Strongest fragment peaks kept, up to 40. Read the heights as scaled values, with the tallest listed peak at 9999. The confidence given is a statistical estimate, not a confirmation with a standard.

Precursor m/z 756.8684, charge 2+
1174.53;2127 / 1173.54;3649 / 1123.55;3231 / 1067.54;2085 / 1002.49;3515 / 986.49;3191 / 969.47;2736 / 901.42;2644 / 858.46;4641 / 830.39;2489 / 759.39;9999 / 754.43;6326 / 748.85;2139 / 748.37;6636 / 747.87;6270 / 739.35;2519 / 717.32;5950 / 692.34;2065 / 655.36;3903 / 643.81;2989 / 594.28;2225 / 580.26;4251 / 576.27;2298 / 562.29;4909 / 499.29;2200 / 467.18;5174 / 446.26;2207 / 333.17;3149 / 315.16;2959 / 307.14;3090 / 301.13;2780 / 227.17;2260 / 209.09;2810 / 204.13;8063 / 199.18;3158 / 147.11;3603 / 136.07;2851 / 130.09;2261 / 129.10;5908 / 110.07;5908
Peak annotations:
110.07,imm. H
129.10,y1-H2O
130.09,y1-NH3
147.11,y1
209.09,b2-H2O
307.14,y2
467.18,y3
580.26,y4
594.28,b6-H2O
643.81,y11(2+)
692.34,y12(2+)
717.32,y5
747.87,parent-H2O(2+)
748.37,parent-H2O(2+) isotope
830.39,y6
901.42,y7
1002.49,y8
1173.54,y10
What it could be:
1. EPLGNTALHLC[+57.0215]C[+57.0215]K [high, 99%]
Share of listed intensity explained: 47% | Neutral mass: 1511.722 Da

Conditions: Protein digestion was performed with trypsin. Fragmentation used: HCD.